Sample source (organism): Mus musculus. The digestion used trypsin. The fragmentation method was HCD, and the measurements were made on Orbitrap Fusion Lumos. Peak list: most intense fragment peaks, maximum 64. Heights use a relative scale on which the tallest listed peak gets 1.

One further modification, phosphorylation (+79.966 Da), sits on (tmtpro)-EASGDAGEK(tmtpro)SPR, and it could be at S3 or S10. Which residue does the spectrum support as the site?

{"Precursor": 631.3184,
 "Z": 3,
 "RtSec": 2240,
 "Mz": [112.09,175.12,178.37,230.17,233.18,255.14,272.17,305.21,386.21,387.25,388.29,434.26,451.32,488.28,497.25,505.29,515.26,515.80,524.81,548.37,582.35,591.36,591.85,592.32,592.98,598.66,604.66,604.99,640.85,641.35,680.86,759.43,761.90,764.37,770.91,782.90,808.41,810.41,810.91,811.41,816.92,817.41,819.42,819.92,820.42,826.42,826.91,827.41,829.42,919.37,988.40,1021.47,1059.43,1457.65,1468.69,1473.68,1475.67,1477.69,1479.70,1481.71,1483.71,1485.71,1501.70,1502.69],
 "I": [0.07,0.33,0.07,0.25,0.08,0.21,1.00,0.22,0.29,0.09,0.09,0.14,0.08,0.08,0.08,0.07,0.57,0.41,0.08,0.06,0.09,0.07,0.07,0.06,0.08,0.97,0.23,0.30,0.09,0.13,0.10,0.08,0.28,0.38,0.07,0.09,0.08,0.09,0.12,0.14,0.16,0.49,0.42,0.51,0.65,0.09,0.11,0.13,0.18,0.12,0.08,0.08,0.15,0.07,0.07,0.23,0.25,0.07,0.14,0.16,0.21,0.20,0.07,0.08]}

Supporting ion data: b3 at 592.32, b5 at 764.37 and b8 at 1021.47. Fit: S10, not S3. The modification is assigned to S10: (tmtpro)-EASGDAGEK(tmtpro)S(ph)PR.

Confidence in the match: high, 99%
Matched peaks:
y2 272.17
precursor-H3PO4 3+ 598.66
y7-H3PO4 2+ 515.80
b5 764.37
y1 175.12
b10-H3PO4 2+ 761.90
cleaved tag 305.21
y2-NH3 255.14
b1 434.26
y11-H3PO4 2+ 680.86
y4-H3PO4 2+ 387.25
b8 1021.47
b2 505.29
imm(R-NH3) 112.09
b3 592.32